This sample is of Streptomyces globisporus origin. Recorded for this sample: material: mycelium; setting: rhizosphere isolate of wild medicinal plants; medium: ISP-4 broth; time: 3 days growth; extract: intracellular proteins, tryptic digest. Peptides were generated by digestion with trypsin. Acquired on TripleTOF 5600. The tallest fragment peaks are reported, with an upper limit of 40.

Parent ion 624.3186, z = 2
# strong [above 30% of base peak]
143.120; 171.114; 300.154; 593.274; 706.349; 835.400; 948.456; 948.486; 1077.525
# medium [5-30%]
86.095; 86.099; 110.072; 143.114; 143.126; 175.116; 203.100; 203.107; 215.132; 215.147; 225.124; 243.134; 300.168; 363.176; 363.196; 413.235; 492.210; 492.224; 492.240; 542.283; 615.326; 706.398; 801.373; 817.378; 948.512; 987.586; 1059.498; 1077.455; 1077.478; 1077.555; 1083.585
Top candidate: GLELELTEGMR
How sure: firm
Formula: C52H90N14O19S
Share of listed intensity explained: 67%
From protein: Chaperonin GroEL (groL, A0A423V5M7)
Precursor neutral mass: 1246.623 Da
Fragment matches:
immonium L/I: 86.095
a2: 143.120
b2: 171.114
y1: 175.116
internal LE-H2O: 225.124
internal LE: 243.134
b3: 300.154
y3: 363.176
b4: 413.235
y4: 492.224
b5: 542.283
y5: 593.274
y6: 706.349
y7-H2O: 817.378
y7: 835.400
y8: 948.486
y9-H2O: 1059.498
y9: 1077.525